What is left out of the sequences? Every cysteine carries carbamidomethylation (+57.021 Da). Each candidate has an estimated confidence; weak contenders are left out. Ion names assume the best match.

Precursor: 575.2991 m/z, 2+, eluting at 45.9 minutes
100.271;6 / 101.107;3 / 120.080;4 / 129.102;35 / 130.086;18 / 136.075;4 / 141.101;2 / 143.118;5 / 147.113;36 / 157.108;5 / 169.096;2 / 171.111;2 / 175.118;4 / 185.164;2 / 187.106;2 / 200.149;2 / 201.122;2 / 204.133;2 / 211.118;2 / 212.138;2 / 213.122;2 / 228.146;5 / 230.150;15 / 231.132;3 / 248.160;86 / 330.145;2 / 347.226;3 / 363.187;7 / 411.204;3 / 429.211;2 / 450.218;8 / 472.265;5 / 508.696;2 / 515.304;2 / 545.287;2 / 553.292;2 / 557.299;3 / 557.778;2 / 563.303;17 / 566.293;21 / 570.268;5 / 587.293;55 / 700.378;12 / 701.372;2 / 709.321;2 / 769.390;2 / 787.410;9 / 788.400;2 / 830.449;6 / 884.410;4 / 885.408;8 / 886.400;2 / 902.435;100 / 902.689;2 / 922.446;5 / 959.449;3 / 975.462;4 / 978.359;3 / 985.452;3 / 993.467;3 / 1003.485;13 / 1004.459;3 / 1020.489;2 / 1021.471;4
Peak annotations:
101.107: imm K
120.080: imm F
129.102: y1-H2O
130.086: y1-NH3
141.101: internal-AP-CO
147.113: y1
169.096: internal-AP
200.149: a2
201.122: internal-LS
211.118: b2-NH3
228.146: b2
230.150: y2-H2O
231.132: y2-NH3
248.160: y2
363.187: y3
450.218: y4
472.265: b4
545.287: y5-H2O
563.303: y5
566.293: prec-H2O²⁺
570.268: b5-NH3
587.293: b5
700.378: b6
787.410: b7
885.408: b8-NH3
902.435: b8
922.446: y8
1003.485: b9
Top candidate: RAPFDLSDTK (high, 99%)
Formula: C50H80N14O17; Monoisotopic mass: 1148.5826 Da; Precursor error: +0.9 ppm; Backbone bonds with an ion: 7 of 9; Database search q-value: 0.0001; Precursor neutral mass: 1148.584 Da; Order taken from the database: R1-A2, P3-F4

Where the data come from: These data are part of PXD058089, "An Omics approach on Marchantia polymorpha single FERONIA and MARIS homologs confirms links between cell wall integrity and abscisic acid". Sample origin: Marchantia polymorpha. The sample: run type: fraction series; material: thallus with rhizoids; pooled conditions: Tak-1, Tak-2, Mpfer-1, Mpmri-1; extract: strong cation exchange fractionation; fraction: SCX fraction 7. Proteins were digested with trypsin. The peptide ions were fragmented by HCD; the mass spectrometer was Q Exactive Plus.